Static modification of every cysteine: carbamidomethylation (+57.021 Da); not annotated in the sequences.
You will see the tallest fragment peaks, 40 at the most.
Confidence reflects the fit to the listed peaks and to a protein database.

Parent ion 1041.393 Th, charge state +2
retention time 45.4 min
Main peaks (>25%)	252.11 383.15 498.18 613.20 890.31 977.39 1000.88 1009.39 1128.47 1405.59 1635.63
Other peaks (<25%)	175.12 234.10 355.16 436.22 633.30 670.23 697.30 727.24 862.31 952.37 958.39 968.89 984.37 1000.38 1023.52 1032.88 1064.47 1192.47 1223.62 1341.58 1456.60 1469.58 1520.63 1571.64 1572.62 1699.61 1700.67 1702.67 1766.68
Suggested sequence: GGHMDDGGYSM[+15.9949]NFNM[+15.9949]SSSR (99%)
Mods: oxidation on M11 and oxidation on M15
Molecular formula: C81H120N26O33S3
Intensity explained: 67%
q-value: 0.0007
Precursor neutral mass: 2080.771 Da
Peak labels:
m/z 252.11: b3
m/z 1009.39: precursor-CH4SO++
m/z 613.20: b6
m/z 498.18: b5
m/z 1405.59: y13-CH4SO
m/z 383.15: b4
m/z 1635.63: y15-CH4SO
m/z 890.31: b9
m/z 1128.47: y10-CH4SO
m/z 952.37: y17-CH4SO++
m/z 234.10: b3-H2O
m/z 1032.88: precursor-NH3++
m/z 1766.68: y16-CH4SO
m/z 355.16: a4
m/z 1469.58: y13
m/z 727.24: b8
m/z 436.22: y4
m/z 1192.47: y10
m/z 697.30: y6
m/z 175.12: y1
m/z 984.37: y17++
m/z 633.30: y6-CH4SO
m/z 670.23: b7

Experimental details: Origin (species): Homo sapiens. Proteins were proteolysed with trypsin. Instrument = Q Exactive HF; fragmentation = HCD.